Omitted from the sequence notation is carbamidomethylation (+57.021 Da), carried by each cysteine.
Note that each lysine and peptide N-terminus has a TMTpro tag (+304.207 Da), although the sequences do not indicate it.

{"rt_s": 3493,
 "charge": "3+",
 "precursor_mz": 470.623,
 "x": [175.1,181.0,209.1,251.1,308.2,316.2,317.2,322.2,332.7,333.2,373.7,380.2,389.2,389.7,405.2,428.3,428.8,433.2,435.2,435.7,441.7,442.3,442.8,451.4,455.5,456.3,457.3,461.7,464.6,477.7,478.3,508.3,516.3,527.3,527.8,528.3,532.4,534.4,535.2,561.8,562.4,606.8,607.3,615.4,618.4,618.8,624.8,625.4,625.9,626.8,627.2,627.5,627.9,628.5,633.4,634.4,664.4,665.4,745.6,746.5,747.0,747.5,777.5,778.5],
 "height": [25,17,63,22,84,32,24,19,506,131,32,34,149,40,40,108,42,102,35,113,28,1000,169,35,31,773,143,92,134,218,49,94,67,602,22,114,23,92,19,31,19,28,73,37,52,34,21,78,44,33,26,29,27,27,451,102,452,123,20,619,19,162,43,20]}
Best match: GATVLHAPALR
Estimated confidence: very strong, 99%
Alternatives: none close
Molecular formula: C57[13C]7H109N17[15N]2O16 | Calculated monoisotopic mass: 1408.8475 Da | Backbone bonds with an ion: 7 of 10 | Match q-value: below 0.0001
Fragment ions: 442.3 b6²⁺; 456.3 y4; 746.5 b5; 527.3 y5; 332.7 y6²⁺; 664.4 y6; 633.4 b4; 477.7 b7²⁺; 389.2 y7²⁺; 457.3 y4 isotope; 464.6 precursor-H2O³⁺; 665.4 y6 isotope; 433.2 b2 or b6-H2O²⁺; 634.4 b4 isotope; 534.4 b3; 618.4 b10²⁺; 777.5 y7; 615.4 b4-H2O; 561.8 b9²⁺; 175.1 y1; 778.5 y7 isotope; 535.2 b3 isotope

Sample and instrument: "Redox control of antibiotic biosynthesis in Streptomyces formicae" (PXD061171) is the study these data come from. The sample comes from Streptomyces formicae. Conditions of this sample: material: whole-cell biomass; medium: SFM agar; time: 5 days growth. Digestion protease: trypsin. The spectra come from Orbitrap Eclipse, and fragmentation was by CID. Fragment tolerance: 0.5 m/z.